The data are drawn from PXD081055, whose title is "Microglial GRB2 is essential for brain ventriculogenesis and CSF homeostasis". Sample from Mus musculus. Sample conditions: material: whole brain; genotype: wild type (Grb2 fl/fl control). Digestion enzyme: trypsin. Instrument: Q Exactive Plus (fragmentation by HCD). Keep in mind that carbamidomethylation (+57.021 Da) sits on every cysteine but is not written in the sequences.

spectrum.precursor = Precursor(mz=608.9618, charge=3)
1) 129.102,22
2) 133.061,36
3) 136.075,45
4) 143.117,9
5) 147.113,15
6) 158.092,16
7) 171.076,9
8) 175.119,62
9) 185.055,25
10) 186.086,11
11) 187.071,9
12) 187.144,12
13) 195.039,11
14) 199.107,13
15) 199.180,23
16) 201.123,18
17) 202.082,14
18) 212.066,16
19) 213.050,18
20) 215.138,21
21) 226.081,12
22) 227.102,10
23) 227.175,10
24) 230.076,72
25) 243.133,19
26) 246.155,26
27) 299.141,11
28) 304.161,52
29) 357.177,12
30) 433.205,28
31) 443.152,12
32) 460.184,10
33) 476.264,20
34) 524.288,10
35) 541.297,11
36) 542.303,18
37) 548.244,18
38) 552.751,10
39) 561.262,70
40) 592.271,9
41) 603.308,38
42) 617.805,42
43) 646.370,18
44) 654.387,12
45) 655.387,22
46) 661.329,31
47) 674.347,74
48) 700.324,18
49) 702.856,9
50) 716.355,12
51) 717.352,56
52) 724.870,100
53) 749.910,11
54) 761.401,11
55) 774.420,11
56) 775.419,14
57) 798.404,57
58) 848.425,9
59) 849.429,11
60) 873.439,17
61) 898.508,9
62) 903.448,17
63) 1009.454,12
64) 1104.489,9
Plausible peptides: {"DNFTLIPEGVNGIEER with a sodium ion in place of a proton (+21.982 Da) (unlocalised)": "90%"}
Explained peaks:
* 158.092 = y1-NH3
* 175.119 = y1
* 187.144 = internal TL-CO
* 199.180 = internal LI-CO
* 202.082 = a2
* 212.066 = b2-H2O
* 213.050 = b2-NH3
* 215.138 = internal TL
* 227.175 = internal LI
* 230.076 = b2
* 243.133 = internal IE
* 304.161 = y2
* 433.205 = y3
* 460.184 = b4-H2O
* 552.751 = y10-NH3++
* 561.262 = y10++
* 603.308 = y5
* 617.805 = y11++
* 674.347 = y12++
* 700.324 = y6-NH3
* 716.355 = y13-NH3++
* 717.352 = y6
* 724.870 = y13++
* 798.404 = y14++
* 873.439 = y8
* 1009.454 = b9
* 1104.489 = y10-NH3